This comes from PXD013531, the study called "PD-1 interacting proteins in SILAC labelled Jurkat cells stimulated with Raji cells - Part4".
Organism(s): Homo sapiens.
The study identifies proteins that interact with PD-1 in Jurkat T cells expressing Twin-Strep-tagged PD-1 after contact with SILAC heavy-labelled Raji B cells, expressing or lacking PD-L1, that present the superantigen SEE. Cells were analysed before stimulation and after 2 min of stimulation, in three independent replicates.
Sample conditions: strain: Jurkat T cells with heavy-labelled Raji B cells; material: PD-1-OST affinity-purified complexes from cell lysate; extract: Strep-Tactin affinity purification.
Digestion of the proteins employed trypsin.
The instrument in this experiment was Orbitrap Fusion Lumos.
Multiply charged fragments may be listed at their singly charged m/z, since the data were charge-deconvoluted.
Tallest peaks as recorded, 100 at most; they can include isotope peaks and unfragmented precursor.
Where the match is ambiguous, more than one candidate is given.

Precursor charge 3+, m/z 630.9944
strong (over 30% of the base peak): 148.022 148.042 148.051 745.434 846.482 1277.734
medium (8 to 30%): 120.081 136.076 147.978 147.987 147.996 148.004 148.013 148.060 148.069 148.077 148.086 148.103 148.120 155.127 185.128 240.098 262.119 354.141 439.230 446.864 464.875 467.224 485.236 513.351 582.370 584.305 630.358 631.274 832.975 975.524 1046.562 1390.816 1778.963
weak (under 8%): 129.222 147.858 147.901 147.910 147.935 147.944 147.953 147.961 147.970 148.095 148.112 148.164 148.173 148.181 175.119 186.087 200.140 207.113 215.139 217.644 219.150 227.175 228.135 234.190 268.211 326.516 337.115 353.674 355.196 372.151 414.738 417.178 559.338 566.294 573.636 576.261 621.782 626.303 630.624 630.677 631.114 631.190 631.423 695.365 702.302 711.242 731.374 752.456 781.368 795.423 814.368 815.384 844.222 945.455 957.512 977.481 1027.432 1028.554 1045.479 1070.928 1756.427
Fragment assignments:
ion	m/z
y1 +K[+8.0142]	155.127
y2 +I	268.211
y5 +SNL	582.370
y6 +Y	745.434
y7 +T	846.482
y8 +E	975.524
y9 +A	1046.562
b3 +EQN	372.151
b4 +I	485.236
b5 +V	584.305
b6 +F	731.374
y7-H2O^2	414.738
y8-H2O	957.512
y9-H2O	1028.554
y12-NH3^2	695.365
b2-H2O	240.098
b3-H2O	354.141
b4-H2O	467.224
b5-H2O	566.294
immonium F	120.081
immonium Y	136.076
Putative peptide: EQNIVFNAETYSNLIK[+8.0142] - 0.99
Mods: a heavy SILAC label on K16; Molecular formula: C78[13C]6H131N19[15N]2O28; Explained intensity: 28%; Bonds covered: 11 of 15; From protein: Leucine-rich PPR motif-containing protein, mitochondrial (LRPPRC, P42704); Neutral mass: 1889.961 Da; Residues the ladder does not order: E1-N3, S12-L14